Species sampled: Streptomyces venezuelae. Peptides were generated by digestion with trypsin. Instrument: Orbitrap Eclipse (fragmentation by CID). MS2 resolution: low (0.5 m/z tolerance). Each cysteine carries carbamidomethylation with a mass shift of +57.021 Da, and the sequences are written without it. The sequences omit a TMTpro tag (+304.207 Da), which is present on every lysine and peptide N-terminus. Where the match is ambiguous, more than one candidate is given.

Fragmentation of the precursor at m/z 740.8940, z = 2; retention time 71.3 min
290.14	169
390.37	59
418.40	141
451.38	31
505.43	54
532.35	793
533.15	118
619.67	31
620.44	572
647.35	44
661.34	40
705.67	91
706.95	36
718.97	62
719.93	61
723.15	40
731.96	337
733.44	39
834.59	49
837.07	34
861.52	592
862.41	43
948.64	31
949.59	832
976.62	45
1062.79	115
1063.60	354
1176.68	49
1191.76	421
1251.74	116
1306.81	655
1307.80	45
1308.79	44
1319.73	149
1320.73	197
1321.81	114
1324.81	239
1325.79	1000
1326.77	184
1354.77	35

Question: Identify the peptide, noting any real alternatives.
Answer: LSDLTDLEDR
Posterior probability: 0.99

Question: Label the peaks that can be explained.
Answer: 949.59 b6, 532.35 y4, 1306.81 b9, 861.52 y7, 620.44 b3, 1191.76 b8, 1063.60 y9, 731.96 prec-H2O++, 290.14 y2, 418.40 b1, 533.15 y4 iso1, 1062.79 b7, 705.67 a4, 390.37 a1, 505.43 b2, 834.59 b5, 1307.80 b9 iso1, 976.62 y8, 647.35 y5, 862.41 y7 iso1, 733.44 b4

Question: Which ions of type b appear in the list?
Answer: b1, b2, b3, b4, b5, b6, b7, b8 and b9.